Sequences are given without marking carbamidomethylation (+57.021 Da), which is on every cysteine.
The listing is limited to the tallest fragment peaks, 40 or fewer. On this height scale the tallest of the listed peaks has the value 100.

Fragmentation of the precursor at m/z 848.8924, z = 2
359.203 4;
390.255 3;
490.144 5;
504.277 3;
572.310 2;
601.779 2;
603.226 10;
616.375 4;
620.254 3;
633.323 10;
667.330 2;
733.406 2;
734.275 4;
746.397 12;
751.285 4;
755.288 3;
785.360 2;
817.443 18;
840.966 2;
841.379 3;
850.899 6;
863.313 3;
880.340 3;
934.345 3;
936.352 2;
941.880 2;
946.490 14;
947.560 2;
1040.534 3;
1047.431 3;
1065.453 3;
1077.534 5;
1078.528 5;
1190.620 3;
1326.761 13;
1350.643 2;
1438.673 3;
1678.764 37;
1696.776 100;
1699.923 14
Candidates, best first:
  QMSCLMEALEDK(hib)R (90%)
Mods: hydroxyisobutyrylation on K12
Formula: C68H117N19O25S3
Mass error: +4.3 ppm
Matched intensity: 64%
Bond coverage: 8 of 12
Protein match: Golgi apparatus protein 1 (Glg1, Q61543)
Residues: 1085-1097
Taxon: Mus musculus
Measured neutral mass: 1695.770 Da
Residues whose order the peaks leave open: Q1-S3, D11-R13
Ion assignments: {"y3+": 504.277, "y4+": 633.323, "y5+": 746.397, "y6+": 817.443, "y7+": 946.490, "y8+": 1077.534, "y9+": 1190.620, "y10+": 1350.643, "b5+": 620.254, "b6+": 751.285, "b7+": 880.340, "b4-NH3+": 490.144, "b5-NH3+": 603.226, "b6-NH3+": 734.275, "b7-NH3+": 863.313, "b8-NH3+": 934.345, "b9-NH3+": 1047.431, "precursor+": 1696.776, "y8+ iso1": 1078.528}

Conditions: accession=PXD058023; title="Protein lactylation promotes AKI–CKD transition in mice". Source organism: Mus musculus. Sample details: material: kidney. Proteolysis was carried out with trypsin. Instrument used: timsTOF Pro. Fragment m/z values are singly charged equivalents where a charge could be assigned, and as recorded otherwise.